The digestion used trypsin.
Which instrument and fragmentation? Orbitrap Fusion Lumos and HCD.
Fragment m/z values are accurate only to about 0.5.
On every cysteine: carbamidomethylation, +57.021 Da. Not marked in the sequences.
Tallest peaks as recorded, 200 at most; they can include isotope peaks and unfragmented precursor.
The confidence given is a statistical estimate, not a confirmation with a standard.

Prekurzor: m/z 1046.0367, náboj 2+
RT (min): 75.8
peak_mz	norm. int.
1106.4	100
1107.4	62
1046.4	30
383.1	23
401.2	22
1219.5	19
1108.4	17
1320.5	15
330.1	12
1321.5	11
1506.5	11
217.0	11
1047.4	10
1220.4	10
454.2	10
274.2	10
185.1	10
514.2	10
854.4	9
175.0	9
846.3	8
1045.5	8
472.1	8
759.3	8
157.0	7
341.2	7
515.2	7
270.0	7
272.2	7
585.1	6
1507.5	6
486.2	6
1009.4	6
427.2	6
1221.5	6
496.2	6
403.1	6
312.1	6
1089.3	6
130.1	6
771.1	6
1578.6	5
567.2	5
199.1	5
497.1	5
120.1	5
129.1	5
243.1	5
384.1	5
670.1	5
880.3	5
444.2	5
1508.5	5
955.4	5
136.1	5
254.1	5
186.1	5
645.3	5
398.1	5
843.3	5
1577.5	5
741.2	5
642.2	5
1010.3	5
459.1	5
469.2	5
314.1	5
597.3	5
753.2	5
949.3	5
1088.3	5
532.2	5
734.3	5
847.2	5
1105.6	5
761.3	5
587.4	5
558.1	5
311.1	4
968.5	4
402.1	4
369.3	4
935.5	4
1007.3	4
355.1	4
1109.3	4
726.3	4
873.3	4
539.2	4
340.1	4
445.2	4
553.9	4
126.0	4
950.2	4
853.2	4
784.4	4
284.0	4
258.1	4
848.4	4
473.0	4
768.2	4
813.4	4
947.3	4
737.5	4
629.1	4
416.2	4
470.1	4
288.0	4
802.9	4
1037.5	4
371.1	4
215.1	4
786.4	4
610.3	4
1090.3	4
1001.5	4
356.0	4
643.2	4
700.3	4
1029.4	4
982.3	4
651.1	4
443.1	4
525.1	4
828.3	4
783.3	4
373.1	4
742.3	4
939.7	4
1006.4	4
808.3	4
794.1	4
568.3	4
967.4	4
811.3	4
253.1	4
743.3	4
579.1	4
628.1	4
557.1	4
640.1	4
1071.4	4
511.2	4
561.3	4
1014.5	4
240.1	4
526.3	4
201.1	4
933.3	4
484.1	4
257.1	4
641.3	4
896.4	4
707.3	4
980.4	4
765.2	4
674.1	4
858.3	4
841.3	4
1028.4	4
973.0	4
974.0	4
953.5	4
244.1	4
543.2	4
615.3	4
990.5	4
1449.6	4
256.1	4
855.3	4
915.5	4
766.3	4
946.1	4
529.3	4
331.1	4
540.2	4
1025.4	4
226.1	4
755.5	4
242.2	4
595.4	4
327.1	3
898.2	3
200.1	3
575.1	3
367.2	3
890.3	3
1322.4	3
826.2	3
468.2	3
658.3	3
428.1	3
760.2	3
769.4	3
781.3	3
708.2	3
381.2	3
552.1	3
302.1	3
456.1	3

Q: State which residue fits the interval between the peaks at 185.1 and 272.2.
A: The gap amounts to 87.1; the matching residue is serine (S) at residue mass 87.0.

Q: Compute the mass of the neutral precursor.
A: In daltons, 2090.059, from (m/z − 1.00728) × 2.

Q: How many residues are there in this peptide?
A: Residues: 19.

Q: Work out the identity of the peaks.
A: y(1) +R (175.0); y(2) +V (274.2); y(3) +E (403.1); y(4) +E (532.2); y(5) +L (645.3); y(6) +N (759.3); y(7) +S (846.3); y(8) +Y (1009.4); y(9) +P (1106.4); y(10) +L (1219.5); y(11) +T (1320.5); y(13) +GE (1506.5); b(2) +AL (185.1); b(3) +S (272.2); b(4) +E (401.2); b(5) +I (514.2); b(7) +AG (642.2); b(3)-H2O (254.1); b(4)-H2O (383.1); b(5)-H2O (496.2); b(6)-H2O (567.2); b(9)-H2O (854.4); b(10)-H2O (967.4); a(4) (373.1); a(5) (486.2); imm Y (136.1); b(4)-H2O iso1 (384.1); b(4) iso1 (402.1); y(6) iso1 (760.2); y(7) iso1 (847.2); b(9)-H2O iso1 (855.3); y(9) iso1 (1107.4); y(10) iso1 (1220.4); y(11) iso1 (1321.5); y(13) iso1 (1507.5)

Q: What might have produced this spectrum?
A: ALSEIAGETLPYSNLEEVR (very strong, 99%)